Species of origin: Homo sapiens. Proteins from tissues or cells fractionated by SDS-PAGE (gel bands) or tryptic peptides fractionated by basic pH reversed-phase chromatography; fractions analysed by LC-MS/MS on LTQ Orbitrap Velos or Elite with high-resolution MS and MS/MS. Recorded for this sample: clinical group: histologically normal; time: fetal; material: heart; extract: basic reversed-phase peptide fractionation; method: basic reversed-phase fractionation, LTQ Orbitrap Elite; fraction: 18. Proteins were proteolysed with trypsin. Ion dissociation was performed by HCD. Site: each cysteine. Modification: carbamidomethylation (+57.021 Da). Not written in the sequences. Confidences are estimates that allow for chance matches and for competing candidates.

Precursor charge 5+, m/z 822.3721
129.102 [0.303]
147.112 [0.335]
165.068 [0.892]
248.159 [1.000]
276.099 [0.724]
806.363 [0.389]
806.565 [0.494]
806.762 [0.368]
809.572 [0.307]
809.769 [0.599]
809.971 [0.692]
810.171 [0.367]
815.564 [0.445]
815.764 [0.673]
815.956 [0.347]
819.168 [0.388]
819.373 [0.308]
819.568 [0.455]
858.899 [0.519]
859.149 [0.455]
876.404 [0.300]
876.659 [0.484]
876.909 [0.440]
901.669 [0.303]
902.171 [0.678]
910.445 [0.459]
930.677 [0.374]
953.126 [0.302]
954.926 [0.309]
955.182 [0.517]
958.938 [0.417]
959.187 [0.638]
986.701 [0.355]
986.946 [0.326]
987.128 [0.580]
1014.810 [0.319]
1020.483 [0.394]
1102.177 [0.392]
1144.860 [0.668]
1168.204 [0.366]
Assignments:
mz,ion
147.112,y1 +K
248.159,y2 +T
953.126,y23^3+
1020.483,y25^3+ +TT
1168.204,y29^3+
276.099,b2 +M(+15.99)Q
129.102,y1-18
809.572,p-64^5+
809.769,p-64^5+ isotope
809.971,p-64^5+ 2nd isotope
810.171,p-64^5+ 3rd isotope
Likeliest peptide: M(+15.99)QNDTAENETTEKEEKSESRQERYEIEETETVTK
Est. probability: 60%
Alternative assignments: none found
Neutral mass: 4106.824 Da